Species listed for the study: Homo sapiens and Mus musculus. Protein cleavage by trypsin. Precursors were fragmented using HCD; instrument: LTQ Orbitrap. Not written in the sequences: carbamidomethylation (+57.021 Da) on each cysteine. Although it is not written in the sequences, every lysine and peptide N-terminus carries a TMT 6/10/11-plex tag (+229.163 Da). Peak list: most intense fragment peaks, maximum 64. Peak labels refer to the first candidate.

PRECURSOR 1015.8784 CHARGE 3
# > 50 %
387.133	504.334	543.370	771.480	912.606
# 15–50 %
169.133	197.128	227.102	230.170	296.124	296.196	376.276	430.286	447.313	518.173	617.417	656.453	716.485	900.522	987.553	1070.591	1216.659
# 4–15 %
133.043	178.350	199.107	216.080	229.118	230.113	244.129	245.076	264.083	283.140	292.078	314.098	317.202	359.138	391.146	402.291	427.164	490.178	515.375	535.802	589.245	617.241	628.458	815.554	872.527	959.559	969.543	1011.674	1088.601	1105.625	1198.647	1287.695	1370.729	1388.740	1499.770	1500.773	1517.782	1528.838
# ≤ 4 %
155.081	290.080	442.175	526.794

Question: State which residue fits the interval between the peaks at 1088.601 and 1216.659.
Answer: The observed gap, 128.058, agrees with the residue mass of glutamine (Q), 128.059.

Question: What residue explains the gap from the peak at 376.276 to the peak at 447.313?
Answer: A residue mass of 71.037, that of alanine (A), matches the observed gap of 71.037.

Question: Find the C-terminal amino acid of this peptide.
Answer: K (lysine).

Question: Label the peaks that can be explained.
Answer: 133.043: immonium C(cam), 169.133: int VP-CO, 197.128: int VP, 199.107: int EP-CO, 227.102: int EP, 229.118: int ID, 230.113: int TQ, 230.170: whole tag, 245.076: int DE, 264.083: int CM-CO, 290.080: int EC, 292.078: int CM, 296.196: int VPV, 317.202: b1, 376.276: y1, 387.133: int PEC, 391.146: int CMV, 402.291: a2, 430.286: b2, 447.313: y2, 504.334: y3, 515.375: a3, 518.173: int PECM, 543.370: b3, 617.241: int PECMV, 617.417: y4, 628.458: a4, 656.453: b4, 716.485: y5, 771.480: b5, 815.554: y6, 872.527: a6, 900.522: b6, 912.606: y7, 959.559: a7, 969.543: b7-H2O, 987.553: b7, 1011.674: y8, 1070.591: b8-H2O, 1088.601: b8, 1198.647: b9-H2O, 1216.659: b9, 1287.695: b10, 1370.729: b11-H2O, 1388.740: b11, 1499.770: b12-H2O, 1500.773: b12-NH3, 1517.782: b12, 1528.838: y12

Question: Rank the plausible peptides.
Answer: SILIDESTQATEPECMVPVVLGAK - 0.99

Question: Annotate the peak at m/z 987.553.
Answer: m/z 987.553, ion b7, the first 7 residues (SILIDES), charge 1+.